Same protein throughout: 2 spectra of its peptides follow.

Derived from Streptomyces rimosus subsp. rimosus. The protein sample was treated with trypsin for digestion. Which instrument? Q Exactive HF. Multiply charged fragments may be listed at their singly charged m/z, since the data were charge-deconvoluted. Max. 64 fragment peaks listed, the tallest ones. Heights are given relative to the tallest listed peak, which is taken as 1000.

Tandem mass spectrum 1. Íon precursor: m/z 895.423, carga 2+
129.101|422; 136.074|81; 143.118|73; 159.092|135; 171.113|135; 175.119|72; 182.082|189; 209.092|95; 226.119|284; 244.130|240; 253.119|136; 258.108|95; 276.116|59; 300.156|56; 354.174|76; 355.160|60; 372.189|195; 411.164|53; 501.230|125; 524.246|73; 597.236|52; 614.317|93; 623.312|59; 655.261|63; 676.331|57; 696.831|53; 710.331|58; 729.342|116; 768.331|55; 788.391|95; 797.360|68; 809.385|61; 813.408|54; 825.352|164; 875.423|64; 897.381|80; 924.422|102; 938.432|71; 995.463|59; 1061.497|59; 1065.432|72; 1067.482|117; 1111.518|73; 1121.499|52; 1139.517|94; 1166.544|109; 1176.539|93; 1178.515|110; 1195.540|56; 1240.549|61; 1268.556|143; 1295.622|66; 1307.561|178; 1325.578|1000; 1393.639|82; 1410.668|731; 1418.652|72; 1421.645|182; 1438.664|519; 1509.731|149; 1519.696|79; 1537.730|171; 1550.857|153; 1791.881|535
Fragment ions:
182.082 y1
253.119 y2
788.391 y7
875.423 y8
1061.497 y9
1176.539 y10
1418.652 y12
244.130 b2
372.189 b3
501.230 b4
614.317 b5
729.342 b6
1139.517 b9
1268.556 b10
1325.578 b11
1438.664 b12
1537.730 b13
226.119 b2-H2O
354.174 b3-H2O
355.160 b3-NH3
1121.499 b9-H2O
1307.561 b11-H2O
1421.645 b12-NH3
1111.518 a9
1410.668 a12
1509.731 a13
143.118 GI-CO internal
171.113 GI internal
258.108 QE internal
300.156 EGI internal
411.164 SHEG internal
136.074 immonium Y
159.092 immonium W
Match: DKQELDWSHEGIVAY
Chance of being right: 0.99

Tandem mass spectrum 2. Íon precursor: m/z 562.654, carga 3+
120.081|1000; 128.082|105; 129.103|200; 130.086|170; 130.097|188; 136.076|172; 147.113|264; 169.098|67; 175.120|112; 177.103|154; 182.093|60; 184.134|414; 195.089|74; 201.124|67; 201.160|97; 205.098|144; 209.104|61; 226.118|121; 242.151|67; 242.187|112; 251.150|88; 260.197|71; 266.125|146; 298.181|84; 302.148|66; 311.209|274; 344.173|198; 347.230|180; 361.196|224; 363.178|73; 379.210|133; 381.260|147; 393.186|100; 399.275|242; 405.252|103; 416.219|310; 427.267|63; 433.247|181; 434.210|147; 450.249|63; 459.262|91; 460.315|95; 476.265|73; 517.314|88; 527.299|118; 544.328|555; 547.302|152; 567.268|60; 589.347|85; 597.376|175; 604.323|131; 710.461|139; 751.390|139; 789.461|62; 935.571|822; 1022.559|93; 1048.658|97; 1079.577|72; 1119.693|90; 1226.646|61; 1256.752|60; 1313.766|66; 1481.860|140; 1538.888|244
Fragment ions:
147.113 y1
347.230 y3
460.315 y4
597.376 y5
710.461 y6
935.571 y8
1048.658 y9
1119.693 y10
1256.752 y11
1313.766 y12
1481.860 y14
1538.888 y15
205.098 b2
302.148 b3
567.268 b6
751.390 b8
1226.646 b12
129.103 y1-H2O
130.086 y1-NH3
177.103 a2
169.098 PA internal
195.089 GH internal
201.124 TV internal
209.104 HA internal
226.118 PQ internal
242.151 QL internal
251.150 LH internal
266.125 AGH internal
363.178 PAGH internal
379.210 QLH internal
476.265 PQLH internal
547.302 PAGHAL internal
589.347 PQLHI internal
120.081 immonium F
Match: FGPAGHALPQLHITVK
Chance of being right: 0.99

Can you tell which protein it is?
Cytochrome bc1 complex Rieske iron-sulfur subunit (aioB, A0ABY3Z8I0).

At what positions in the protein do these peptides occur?
DKQELDWSHEGIVAY (263-277), FGPAGHALPQLHITVK (317-332).

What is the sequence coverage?
31 out of 354 residues (9%).